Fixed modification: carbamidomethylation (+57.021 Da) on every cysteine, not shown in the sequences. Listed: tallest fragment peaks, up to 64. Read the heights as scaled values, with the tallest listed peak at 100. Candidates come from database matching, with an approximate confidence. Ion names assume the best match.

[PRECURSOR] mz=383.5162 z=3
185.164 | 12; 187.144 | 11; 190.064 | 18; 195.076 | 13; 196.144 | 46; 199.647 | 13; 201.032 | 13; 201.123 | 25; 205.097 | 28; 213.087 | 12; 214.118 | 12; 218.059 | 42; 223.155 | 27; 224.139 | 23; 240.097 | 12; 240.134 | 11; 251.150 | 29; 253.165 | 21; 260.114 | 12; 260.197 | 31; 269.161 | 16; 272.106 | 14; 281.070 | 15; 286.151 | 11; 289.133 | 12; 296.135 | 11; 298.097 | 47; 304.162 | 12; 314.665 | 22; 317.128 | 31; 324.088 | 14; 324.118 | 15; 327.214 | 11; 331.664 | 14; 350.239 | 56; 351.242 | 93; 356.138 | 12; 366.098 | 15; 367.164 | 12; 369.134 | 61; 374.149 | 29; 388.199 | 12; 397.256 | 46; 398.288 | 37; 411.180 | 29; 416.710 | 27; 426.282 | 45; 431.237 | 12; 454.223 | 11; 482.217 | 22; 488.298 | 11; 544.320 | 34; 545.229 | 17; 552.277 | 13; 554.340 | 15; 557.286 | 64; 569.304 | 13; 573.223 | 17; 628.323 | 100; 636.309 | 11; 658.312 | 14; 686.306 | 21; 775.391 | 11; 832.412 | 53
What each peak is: y2 260.197, y3 397.256, y4 557.286, y5 628.323, y5++ 314.665, y6 775.391, y6++ 388.199, y7 832.412, y7++ 416.710, b2 218.059, b3 317.128, b4 374.149, b4-H2O 356.138, a2 190.064, a3 289.133, internal-GVG 214.118, internal-ACH 369.134, internal-CHI 411.180, internal-ACHI 482.217
Matches: {"CGVGFACHIK": "high, 99%"}
Mods: only the fixed ones
Elemental formula: C49H77N15O13S2
Monoisotopic mass: 1147.5267 Da
Mass error: +0.1 ppm
Intensity explained: 40%
From protein: Glutamate synthase [NADH] (CTHT_0008270, G0S005)
Position in protein: 56-65
Organism: Chaetomium thermophilum
Neutral mass: 1147.527 Da
Termini: one end was not made by the enzyme

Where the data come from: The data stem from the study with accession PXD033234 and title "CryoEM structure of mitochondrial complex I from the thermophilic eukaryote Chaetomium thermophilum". Sample: Thermochaetoides thermophila. Sample details: material: purified mitochondrial complex I. enzyme=trypsin. The mass spectrometer used was Orbitrap Fusion Lumos, with HCD as the fragmentation method.